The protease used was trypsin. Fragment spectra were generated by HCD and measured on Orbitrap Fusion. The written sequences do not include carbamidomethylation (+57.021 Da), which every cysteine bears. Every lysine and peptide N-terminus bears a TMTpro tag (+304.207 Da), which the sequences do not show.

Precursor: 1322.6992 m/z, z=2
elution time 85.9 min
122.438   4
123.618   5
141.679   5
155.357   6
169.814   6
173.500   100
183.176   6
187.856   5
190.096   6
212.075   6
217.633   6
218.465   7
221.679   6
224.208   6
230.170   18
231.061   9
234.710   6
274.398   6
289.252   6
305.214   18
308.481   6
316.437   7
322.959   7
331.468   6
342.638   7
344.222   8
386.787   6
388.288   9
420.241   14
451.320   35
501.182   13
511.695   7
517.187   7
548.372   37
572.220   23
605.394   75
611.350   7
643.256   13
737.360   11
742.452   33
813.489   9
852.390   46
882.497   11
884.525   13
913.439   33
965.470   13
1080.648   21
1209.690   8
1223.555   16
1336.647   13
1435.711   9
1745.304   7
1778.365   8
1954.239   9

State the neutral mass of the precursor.
It comes to 2643.384 Da, via (m/z − 1.00728) × 2.

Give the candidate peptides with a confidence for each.
1) DTSEDIEELVEPVAAHGPK (99%)

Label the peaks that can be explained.
y1 451.320; y2 548.372; y3 605.394; y4 742.452; y5 813.489; y6 884.525; y8 1080.648; y9 1209.690; b1 420.241; b4 737.360; b5 852.390; b6 965.470; b8 1223.555; b9 1336.647; b10 1435.711; whole tag 305.214

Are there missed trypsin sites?
Missed cleavages: none.

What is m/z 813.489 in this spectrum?
For m/z 813.489, the assignment is y5: the last 5 residues (AHGPK), charge 1+.

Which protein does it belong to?
26S proteasome non-ATPase regulatory subunit 1 (Psmd1, O88761), residues 916 to 934.

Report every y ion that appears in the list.
y1, y2, y3, y4, y5, y6, y8 and y9.